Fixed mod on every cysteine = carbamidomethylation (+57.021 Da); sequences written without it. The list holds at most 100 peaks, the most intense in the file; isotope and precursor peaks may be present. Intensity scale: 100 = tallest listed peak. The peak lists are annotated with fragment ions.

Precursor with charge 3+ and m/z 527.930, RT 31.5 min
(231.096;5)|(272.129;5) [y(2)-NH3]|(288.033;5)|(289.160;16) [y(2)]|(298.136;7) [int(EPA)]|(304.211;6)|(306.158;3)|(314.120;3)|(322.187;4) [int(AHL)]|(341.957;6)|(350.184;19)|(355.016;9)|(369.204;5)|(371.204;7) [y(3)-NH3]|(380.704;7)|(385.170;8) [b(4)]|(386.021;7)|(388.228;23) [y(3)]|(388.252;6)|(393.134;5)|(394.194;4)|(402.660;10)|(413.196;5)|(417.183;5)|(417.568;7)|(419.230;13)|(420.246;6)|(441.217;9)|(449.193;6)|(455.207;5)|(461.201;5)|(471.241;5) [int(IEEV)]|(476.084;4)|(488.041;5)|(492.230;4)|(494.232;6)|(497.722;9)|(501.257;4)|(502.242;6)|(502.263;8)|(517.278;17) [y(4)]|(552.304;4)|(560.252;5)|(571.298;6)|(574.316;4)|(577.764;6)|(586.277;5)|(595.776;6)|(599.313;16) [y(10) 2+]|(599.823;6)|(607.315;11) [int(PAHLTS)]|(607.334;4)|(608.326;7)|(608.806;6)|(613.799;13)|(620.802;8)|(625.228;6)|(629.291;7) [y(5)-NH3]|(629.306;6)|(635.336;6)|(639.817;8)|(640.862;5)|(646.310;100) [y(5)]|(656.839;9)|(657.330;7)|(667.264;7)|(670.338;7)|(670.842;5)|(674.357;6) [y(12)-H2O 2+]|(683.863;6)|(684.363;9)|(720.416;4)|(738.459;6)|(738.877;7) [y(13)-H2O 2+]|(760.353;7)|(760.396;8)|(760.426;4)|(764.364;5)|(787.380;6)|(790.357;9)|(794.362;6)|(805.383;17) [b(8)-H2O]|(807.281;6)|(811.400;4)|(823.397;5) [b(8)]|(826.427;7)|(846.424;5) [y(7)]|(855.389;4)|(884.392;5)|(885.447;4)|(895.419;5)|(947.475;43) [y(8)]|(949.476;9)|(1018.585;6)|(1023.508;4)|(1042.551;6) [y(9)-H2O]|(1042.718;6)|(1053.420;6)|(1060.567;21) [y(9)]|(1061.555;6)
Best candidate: SEPAHLTSIEEVNR - very strong
Formula: C66H108N20O25
Theoretical neutral mass: 1580.7794 Da
Intensity explained: 41%
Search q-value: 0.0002
Precursor neutral mass: 1580.768 Da
Residues the ladder does not order: S1-A4, N13-R14

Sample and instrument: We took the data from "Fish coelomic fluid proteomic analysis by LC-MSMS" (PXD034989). Proteolytic enzyme: trypsin. The measurements were made on timsTOF Pro.